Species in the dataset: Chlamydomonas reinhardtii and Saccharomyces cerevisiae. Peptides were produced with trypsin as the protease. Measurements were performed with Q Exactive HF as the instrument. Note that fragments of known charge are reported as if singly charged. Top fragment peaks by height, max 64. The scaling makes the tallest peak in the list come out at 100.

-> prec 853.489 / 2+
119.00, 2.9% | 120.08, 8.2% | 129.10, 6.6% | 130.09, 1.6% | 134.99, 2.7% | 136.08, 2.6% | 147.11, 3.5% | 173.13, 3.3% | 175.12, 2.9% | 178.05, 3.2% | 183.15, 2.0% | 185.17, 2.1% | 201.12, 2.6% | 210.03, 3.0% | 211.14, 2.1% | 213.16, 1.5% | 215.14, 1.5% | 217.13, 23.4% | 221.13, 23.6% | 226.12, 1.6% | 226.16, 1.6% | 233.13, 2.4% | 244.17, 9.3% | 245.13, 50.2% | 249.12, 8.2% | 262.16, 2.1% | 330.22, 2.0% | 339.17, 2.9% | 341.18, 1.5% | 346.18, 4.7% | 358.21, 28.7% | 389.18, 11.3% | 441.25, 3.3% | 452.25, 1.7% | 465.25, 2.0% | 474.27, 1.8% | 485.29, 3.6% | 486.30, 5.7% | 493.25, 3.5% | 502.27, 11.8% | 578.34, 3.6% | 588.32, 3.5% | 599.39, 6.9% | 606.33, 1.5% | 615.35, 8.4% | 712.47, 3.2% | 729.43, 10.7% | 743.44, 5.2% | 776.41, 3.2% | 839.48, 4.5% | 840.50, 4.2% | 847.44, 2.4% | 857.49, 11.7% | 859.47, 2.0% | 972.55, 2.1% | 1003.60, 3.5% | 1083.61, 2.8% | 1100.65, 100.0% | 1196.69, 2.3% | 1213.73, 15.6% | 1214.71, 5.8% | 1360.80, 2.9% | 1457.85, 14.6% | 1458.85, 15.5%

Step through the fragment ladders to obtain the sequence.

Charge 2+ and m/z 853.489 put the neutral mass of the precursor at 1704.963 Da.

Here is the y series, read from the C-terminus and starting from water plus a proton (19.018):
y1 147.11: +128.09 = K
y2 244.17: +97.06 = P
y3 358.21: +114.04 = N
y4 486.30: +128.09 = K
y5 599.39: +113.09 = L/I
y6 712.47: +113.08 = L/I
y8 1003.60: +291.13 = a gap that may be Q + Y (this step gives no order)
y9 1100.65: +97.05 = P
y10 1213.73: +113.08 = L/I
y11 1360.80: +147.07 = F
y12 1457.85: +97.05 = P
Delta mass, final y ion to intact peptide (MH+): 248.12 = a gap that may be F + T (this step gives no order)

b ions read from the N-terminal end; the starting point is a proton (1.007):
b2 249.12: +248.11 = a gap that may be F + T (this step gives no order)
b3 346.18: +97.06 = P
b4 493.25: +147.07 = F
b5 606.33: +113.08 = L/I

From these steps alone: <gap 248.11>PFLP<gap 291.13>LLKNPK. Leu and Ile weigh the same, so both are written L.

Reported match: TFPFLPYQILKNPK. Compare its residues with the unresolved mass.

- TF: calculated 248.116, observed 248.11
- YQ: calculated 291.122, observed 291.13
The peptide's calculated mass is 1704.960 Da.

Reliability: almost certain
Peak annotations: [(120.08, "imm. F"), (129.10, "y1-H2O+"), (130.09, "y1-NH3+"), (136.08, "imm. Y"), (147.11, "y1+"), (183.15, "int. LP-CO"), (211.14, "int. LP"), (217.13, "int. FP-CO"), (221.13, "a2+"), (226.16, "y2-H2O+"), (244.17, "y2+"), (245.13, "int. FP"), (249.12, "b2+"), (341.18, "y3-NH3+"), (346.18, "b3+"), (358.21, "y3+"), (389.18, "int. PYQ"), (465.25, "a4+"), (486.30, "y4+"), (493.25, "b4+"), (502.27, "int. LPYQ"), (578.34, "a5+"), (588.32, "b5-H2O+"), (599.39, "y5+"), (606.33, "b5+"), (615.35, "int. PYQIL"), (712.47, "y6+"), (729.43, "y12++"), (743.44, "int. PYQILK"), (1003.60, "y8+"), (1083.61, "y9-NH3+"), (1100.65, "y9+"), (1213.73, "y10+"), (1360.80, "y11+"), (1457.85, "y12+"), (1458.85, "y12+ 13C")]